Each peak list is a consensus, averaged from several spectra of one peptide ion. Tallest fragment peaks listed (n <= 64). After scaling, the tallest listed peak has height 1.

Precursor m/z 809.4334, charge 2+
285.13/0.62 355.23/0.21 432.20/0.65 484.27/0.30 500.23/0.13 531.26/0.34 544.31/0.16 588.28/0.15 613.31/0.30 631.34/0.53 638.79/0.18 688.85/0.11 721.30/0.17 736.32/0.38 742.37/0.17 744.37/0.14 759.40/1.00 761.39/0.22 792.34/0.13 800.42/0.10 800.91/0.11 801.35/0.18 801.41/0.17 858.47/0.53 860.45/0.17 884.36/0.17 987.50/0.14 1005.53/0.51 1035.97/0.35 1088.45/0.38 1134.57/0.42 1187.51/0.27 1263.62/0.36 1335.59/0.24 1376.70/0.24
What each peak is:
544.31: y4
631.34: y5
759.40: y6
858.47: y7
1005.53: y8
1134.57: y9
1263.62: y10
1376.70: y11
688.85: y11^2
355.23: b3
484.27: b4
613.31: b5
987.50: b8
744.37: y12-NH3^2
742.37: b6-H2O
800.42: parent-H2O^2
800.91: parent-NH3^2
500.23: internal-QIEE
801.41: parent-NH3^2 iso1
Sequences that fit:
- LQIEEFVQSQQLR (confidence 99%)
Modifications: none
Formula: C71H116N20O23
Monoisotopic mass: 1616.8522 Da
Intensity explained: 55%
Backbone bonds with an ion: 8 of 12
Residues the ladder does not order: L1-Q2, Q10-R13

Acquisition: organism=Zea mays. How were the ions fragmented? By CID.